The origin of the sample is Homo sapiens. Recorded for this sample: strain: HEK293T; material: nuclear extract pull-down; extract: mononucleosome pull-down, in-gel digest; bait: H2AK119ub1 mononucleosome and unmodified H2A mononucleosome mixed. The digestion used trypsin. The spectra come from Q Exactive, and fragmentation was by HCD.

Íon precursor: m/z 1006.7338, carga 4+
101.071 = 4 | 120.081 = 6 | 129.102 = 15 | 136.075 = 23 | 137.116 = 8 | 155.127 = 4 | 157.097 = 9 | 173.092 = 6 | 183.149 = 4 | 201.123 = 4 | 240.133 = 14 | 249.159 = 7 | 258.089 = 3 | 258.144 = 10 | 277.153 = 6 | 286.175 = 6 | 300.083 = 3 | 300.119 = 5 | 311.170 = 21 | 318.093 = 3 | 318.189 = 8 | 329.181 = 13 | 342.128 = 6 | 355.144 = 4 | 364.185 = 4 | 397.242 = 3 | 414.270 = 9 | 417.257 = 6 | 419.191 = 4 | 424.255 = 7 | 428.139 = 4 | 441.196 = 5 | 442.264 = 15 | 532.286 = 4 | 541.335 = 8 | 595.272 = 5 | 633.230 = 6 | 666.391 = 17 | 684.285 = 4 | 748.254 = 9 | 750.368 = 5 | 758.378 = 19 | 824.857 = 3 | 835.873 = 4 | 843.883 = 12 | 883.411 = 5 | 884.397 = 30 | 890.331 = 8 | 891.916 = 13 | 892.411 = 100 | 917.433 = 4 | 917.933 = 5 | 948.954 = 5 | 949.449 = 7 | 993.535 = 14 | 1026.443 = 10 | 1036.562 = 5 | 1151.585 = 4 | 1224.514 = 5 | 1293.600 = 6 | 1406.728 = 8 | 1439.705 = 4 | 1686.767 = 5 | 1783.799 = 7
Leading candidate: GVTALVSDAIHNDLQDDSLYLPPC[Carbamidomethyl]YDDAAK[Label:13C(6)15N(2)]PEDVYK[Label:13C(6)15N(2)]
Est. probability: 0.90
Calculated mass: 4022.9066 Da; Error: -0.1 ppm; Share of listed intensity explained: 75%; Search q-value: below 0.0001; From protein: DNA-directed RNA polymerase I subunit RPA49 (POLR1E, Q9GZS1); Position in protein: 180-215; Neutral mass: 4022.906 Da; Stretches of unproven order: G1-V2, S7-N12, D13-L14, Q15-Y20, P23-D26, A28-K30, P31-E32
Labelled peaks: y15++ 892.41, Imm-Y 136.08, b4-H2O 311.17, y6 758.38, b5 442.26, a2 129.10, b3-H2O 240.13, b4 329.18, y14++ 843.88, b3 258.14, b2 157.10, PPC[Carbamidomethyl]YDD internal 748.25, a5 414.27, b6 541.34, y2 318.19, b14 1406.73, y1-H2O 137.12, b5-H2O 424.26, y15 1783.80, LY-CO internal 249.16, y24+++ 949.45, y3 417.26, PPC[Carbamidomethyl]YD internal 633.23, LY internal 277.15, PED internal 342.13, TAL internal 286.18, TA internal 173.09, y14 1686.77, y9 1036.56, PEDV internal 441.20, y15-H2O++ 883.41, b18-NH3++ 917.93, y16++ 948.95, y15+++ 595.27, y10 1151.59, PPC[Carbamidomethyl] internal 355.14, VT internal 201.12, y1 155.13, b18-H2O++ 917.43, Imm-Q 101.07, y4 532.29, SLY internal 364.19, DDS internal 318.09, DDS-H2O internal 300.08, PC[Carbamidomethyl] internal 258.09